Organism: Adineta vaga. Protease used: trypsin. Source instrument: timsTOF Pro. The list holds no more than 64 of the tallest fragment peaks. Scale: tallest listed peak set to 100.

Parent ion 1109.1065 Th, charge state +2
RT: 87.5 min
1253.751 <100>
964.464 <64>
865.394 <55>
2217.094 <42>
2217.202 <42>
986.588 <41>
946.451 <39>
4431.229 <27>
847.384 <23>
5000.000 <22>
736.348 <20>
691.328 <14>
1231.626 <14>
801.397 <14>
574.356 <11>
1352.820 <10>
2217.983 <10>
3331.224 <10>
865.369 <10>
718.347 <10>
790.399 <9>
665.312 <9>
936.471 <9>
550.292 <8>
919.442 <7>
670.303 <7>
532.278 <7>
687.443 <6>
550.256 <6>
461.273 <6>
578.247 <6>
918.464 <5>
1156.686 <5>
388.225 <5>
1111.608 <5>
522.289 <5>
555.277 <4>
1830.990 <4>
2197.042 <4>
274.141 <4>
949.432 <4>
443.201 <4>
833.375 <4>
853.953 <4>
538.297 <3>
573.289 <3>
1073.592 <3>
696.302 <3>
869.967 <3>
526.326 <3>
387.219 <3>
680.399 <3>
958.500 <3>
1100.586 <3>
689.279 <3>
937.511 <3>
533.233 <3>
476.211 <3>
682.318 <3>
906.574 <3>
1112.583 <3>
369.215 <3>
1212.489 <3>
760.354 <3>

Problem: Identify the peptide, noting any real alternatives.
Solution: SSVLYDAEVPGIPTTLILSNK (0.99)

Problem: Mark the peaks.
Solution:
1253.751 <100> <y12>
964.464 <64> <b9>
865.394 <55> <b8>
2217.094 <42> <?>
2217.202 <42> <precursor>
986.588 <41> <y9>
946.451 <39> <b9-H2O>
4431.229 <27> <?>
847.384 <23> <b8-H2O>
5000.000 <22> <?>
736.348 <20> <b7>
691.328 <14> <?>
1231.626 <14> <b12>
801.397 <14> <?>
574.356 <11> <y5>
1352.820 <10> <y13>
2217.983 <10> <?>
3331.224 <10> <?>
865.369 <10> <?>
718.347 <10> <b7-H2O>
790.399 <9> <?>
665.312 <9> <b6>
936.471 <9> <a9>
550.292 <8> <b5>
919.442 <7> <?>
670.303 <7> <?>
532.278 <7> <b5-H2O>
687.443 <6> <y6>
550.256 <6> <?>
461.273 <6> <y4>
578.247 <6> <?>
918.464 <5> <?>
1156.686 <5> <y11>
388.225 <5> <?>
1111.608 <5> <?>
522.289 <5> <?>
555.277 <4> <?>
1830.990 <4> <y17>
2197.042 <4> <?>
274.141 <4> <b3>
949.432 <4> <?>
443.201 <4> <?>
833.375 <4> <?>
853.953 <4> <?>
538.297 <3> <?>
573.289 <3> <?>
1073.592 <3> <?>
696.302 <3> <?>
869.967 <3> <?>
526.326 <3> <internal PTTLI>
387.219 <3> <b4>
680.399 <3> <?>
958.500 <3> <?>
1100.586 <3> <precursor-NH3++>
689.279 <3> <?>
937.511 <3> <?>
533.233 <3> <?>
476.211 <3> <?>
682.318 <3> <?>
906.574 <3> <?>
1112.583 <3> <?>
369.215 <3> <b4-H2O>
1212.489 <3> <?>
760.354 <3> <?>